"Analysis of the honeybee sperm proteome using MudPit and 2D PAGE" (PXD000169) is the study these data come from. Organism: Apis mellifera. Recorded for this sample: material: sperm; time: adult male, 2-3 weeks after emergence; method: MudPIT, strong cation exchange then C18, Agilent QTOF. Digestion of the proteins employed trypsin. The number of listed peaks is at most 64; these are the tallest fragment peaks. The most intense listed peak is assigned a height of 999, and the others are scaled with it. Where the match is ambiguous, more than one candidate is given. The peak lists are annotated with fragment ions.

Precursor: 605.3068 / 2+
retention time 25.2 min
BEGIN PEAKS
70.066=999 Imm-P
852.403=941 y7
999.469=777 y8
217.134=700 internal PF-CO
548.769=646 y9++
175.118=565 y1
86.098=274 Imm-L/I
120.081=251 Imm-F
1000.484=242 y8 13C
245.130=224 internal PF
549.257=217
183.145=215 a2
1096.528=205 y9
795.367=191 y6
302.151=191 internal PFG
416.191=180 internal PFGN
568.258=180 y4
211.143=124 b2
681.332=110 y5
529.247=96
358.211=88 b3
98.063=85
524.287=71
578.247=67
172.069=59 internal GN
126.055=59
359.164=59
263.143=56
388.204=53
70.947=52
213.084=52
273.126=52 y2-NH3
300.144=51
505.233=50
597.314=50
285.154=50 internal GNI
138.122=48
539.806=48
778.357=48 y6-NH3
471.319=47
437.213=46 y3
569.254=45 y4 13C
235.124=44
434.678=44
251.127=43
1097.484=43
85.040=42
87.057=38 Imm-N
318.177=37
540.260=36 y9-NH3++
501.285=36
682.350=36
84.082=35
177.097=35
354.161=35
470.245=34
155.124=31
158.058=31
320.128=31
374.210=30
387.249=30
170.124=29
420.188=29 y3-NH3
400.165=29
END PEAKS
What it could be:
* IPFGNIMFDR 99%
Modifications: none
Theoretical neutral mass: 1208.6012 Da
Error: -1.8 ppm
Cleavages seen: 8 of 9
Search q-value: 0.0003
Protein: Radial spoke head protein 3 homolog isoform X1 (LOC410202, A0A7M7R650)
Position in protein: 250-259
Neutral mass: 1208.599 Da